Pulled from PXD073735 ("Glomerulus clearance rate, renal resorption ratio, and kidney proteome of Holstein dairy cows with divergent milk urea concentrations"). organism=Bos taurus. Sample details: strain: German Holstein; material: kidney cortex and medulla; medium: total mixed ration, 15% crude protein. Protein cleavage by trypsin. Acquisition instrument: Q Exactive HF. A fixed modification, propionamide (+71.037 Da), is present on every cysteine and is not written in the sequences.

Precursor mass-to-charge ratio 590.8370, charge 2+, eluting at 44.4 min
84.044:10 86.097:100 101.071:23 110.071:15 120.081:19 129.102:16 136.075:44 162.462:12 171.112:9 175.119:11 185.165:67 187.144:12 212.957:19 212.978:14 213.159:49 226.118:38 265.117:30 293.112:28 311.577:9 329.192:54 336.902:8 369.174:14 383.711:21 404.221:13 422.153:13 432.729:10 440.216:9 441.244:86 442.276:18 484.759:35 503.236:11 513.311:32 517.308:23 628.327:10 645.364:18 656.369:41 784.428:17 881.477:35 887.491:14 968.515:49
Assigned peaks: 175.119 = y1+ +R, 329.192 = y3+ +PG, 442.276 = y4+ +L, 513.311 = y5+ +A, 656.369 = y6+ +E(+14.02), 784.428 = y7+ +Q, 881.477 = y8+ +P, 441.244 = y8++, 968.515 = y9+ +S, 484.759 = y9++, 213.159 = b2+ +IV, 383.711 = y7-H2O++, 432.729 = y8-NH3++, 185.165 = a2+, 226.118 = internal-PQ, 369.174 = internal-PQE(+14.02), 84.044 = immonium Q-NH3, 86.097 = immonium L/I, 101.071 = immonium Q
Peptide candidates:
- IVSPQE(+14.02)ALPGR (very likely)
Precursor mass error: -1.5 ppm; Explained intensity: 67%; Bond coverage: 8 of 10; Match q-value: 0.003; Protein match: Mitochondrial peptide methionine sulfoxide reductase (MSRA, P54149); Protein's organism: Bos taurus; Measured neutral mass: 1179.659 Da; Stretches of unproven order: I1-V2, P9-G10